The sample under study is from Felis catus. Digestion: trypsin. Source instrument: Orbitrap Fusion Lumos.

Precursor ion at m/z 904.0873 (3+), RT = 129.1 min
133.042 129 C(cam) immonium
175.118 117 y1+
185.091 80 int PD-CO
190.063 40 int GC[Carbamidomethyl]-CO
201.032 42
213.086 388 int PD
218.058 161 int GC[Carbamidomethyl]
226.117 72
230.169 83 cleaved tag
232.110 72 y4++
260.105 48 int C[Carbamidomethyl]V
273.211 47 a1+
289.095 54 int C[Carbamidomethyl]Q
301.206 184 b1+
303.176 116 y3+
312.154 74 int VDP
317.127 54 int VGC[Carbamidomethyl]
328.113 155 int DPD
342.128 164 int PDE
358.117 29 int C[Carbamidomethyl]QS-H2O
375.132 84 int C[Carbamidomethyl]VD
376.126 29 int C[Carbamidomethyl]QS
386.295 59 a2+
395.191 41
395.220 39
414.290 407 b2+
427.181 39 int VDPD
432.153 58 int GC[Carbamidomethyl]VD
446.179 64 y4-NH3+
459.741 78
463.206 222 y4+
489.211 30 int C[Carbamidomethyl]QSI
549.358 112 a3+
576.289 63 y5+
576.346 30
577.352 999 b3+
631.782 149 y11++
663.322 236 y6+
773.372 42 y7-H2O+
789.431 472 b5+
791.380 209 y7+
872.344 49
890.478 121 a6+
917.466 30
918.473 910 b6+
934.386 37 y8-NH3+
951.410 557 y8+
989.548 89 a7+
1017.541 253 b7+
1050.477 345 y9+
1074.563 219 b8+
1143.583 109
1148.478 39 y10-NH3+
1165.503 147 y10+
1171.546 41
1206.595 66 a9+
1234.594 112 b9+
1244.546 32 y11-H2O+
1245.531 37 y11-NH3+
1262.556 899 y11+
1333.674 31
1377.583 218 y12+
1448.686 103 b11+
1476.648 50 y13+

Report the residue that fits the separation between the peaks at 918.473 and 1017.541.
Taking the difference yields 99.068, in agreement with valine (V), residue mass 99.068.

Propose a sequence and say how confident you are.
[TMT6plex]-ALYPDEVGC[Carbamidomethyl]VDPDVC[Carbamidomethyl]QSIC[Carbamidomethyl]GAR (99%)

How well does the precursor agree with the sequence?
Referenced to the computed m/z of 904.0873, the error is 0.0 ppm.